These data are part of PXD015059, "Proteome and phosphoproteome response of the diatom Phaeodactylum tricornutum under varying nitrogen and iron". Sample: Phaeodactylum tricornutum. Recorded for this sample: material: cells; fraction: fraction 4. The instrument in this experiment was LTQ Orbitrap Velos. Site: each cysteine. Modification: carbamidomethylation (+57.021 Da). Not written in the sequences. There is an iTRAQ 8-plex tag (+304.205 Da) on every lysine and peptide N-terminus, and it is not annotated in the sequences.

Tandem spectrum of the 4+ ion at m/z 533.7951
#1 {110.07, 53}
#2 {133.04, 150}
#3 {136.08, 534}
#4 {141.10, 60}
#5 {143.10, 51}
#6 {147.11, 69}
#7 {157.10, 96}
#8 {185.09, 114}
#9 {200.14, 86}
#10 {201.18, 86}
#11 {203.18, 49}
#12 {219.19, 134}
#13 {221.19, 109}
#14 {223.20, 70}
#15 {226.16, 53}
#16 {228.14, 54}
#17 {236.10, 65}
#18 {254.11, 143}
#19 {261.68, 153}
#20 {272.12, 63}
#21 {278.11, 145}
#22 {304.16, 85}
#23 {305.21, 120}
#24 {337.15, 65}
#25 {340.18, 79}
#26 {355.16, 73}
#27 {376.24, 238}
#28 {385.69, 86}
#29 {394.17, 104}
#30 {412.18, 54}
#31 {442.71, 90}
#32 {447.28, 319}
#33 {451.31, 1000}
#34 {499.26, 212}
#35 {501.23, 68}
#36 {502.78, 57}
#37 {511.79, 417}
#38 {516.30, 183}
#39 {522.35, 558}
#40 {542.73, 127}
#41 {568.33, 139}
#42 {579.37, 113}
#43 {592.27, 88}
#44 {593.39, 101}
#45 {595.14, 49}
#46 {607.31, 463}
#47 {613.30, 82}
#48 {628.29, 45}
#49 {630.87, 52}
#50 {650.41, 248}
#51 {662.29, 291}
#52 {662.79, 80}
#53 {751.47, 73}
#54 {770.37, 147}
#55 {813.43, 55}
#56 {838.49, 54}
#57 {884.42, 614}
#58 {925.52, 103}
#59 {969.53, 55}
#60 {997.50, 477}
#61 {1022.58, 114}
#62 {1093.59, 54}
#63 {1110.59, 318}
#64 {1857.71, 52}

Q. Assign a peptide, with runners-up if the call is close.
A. AACYNIIPSSTGAAK
Confidence: very strong, 99%

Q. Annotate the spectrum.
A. imm C(cam) (133.04) | imm Y (136.08) | int. PS-CO (157.10) | int. PS (185.09) | int. NI-CO (200.14) | y1++ (226.16) | int. NI (228.14) | int. PSS-H2O (254.11) | y2++ (261.68) | int. PSS (272.12) | int. YN (278.11) | tag ion (305.21) | b1 (376.24) | b2 (447.28) | y1 (451.31) | int. PSSTGA (501.23) | y8-H2O++ (502.78) | y8++ (511.79) | y2 (522.35) | y9++ (568.33) | y3 (593.39) | b3 (607.31) | y4 (650.41) | y5 (751.47) | b4 (770.37) | y6 (838.49) | b5 (884.42) | y7 (925.52) | b6 (997.50) | y8 (1022.58) | b7 (1110.59)

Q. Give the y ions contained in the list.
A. y1, y2, y3, y4, y5, y6, y7, y8 and y9.

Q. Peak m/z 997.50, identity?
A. At m/z 997.50: b6, corresponding to the first 6 residues (AACYNI), charge 1+.

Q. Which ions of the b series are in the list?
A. b1, b2, b3, b4, b5, b6 and b7.

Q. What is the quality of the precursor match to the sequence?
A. Theoretical m/z = 533.7962, thus error = -2.1 ppm.